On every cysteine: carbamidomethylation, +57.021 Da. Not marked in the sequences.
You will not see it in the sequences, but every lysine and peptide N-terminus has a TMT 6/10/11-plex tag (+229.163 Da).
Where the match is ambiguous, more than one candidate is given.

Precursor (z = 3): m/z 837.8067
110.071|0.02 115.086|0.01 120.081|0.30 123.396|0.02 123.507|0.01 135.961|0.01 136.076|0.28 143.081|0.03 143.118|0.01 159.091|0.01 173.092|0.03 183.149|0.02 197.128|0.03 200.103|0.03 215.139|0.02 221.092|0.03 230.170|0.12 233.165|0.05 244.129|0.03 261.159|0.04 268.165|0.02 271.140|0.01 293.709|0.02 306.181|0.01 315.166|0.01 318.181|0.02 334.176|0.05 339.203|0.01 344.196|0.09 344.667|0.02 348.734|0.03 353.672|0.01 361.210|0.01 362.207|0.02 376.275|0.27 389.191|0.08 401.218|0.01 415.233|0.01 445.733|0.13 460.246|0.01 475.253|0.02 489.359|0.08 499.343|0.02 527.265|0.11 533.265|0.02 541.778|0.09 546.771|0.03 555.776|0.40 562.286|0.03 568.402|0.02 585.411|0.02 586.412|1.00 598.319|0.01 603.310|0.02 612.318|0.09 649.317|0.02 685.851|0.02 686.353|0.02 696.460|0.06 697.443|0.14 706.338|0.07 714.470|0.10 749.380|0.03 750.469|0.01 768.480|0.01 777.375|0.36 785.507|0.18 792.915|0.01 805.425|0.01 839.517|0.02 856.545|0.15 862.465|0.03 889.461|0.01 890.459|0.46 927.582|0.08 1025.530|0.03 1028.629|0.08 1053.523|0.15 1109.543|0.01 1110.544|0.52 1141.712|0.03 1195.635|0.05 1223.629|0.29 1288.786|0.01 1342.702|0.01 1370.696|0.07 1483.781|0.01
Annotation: [(115.086, "int(AA-CO)"), (120.081, "imm F"), (136.076, "imm Y"), (143.081, "int(AA)"), (173.092, "int(TA)"), (197.128, "int(LT-H2O)"), (200.103, "int(AQ)"), (215.139, "int(LT)"), (221.092, "int(YG)"), (230.170, "whole tag"), (233.165, "int(LF-CO)"), (244.129, "int(TAA)"), (261.159, "int(LF)"), (271.140, "int(AAQ)"), (293.709, "y3 2+"), (315.166, "int(TAAA)"), (318.181, "int(GLF)"), (334.176, "int(LYG)"), (339.203, "int(QPL)"), (344.196, "int(FLT-H2O)"), (361.210, "b1"), (362.207, "int(FLT)"), (376.275, "y1"), (475.253, "b3"), (489.359, "y2"), (562.286, "b4"), (568.402, "y3-H2O"), (586.412, "y3"), (649.317, "b5"), (696.460, "y4-H2O"), (697.443, "y4-NH3"), (706.338, "b6"), (714.470, "y4"), (749.380, "a7"), (768.480, "y5-NH3"), (777.375, "b7"), (785.507, "y5"), (839.517, "y6-NH3"), (856.545, "y6"), (862.465, "a8"), (890.459, "b8"), (927.582, "y7"), (1025.530, "a9"), (1028.629, "y8"), (1053.523, "b9"), (1110.544, "b10"), (1141.712, "y9"), (1195.635, "a11"), (1223.629, "b11"), (1288.786, "y10"), (1342.702, "a12"), (1370.696, "b12"), (1483.781, "b13")]
Best match: MGGSSGALYGLFLTAAAQPLK
Match confidence: 99%
Chemical formula: C109[13C]8H189N25[15N]2O31S
Error: +0.4 ppm
Matched intensity: 81%
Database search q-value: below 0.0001
Organism: Mus musculus
Observed mass: 2510.398 Da
Residues whose order the peaks leave open: none

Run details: Sample species: Mus musculus. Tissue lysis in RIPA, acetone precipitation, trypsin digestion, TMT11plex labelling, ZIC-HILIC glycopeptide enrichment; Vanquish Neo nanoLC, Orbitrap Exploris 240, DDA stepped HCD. The sample: strain: C57BL/6N; sex: male and female mixed in TMT set. The digestion used trypsin. For these measurements the instrument was Orbitrap Exploris 240 and fragmentation was done by HCD.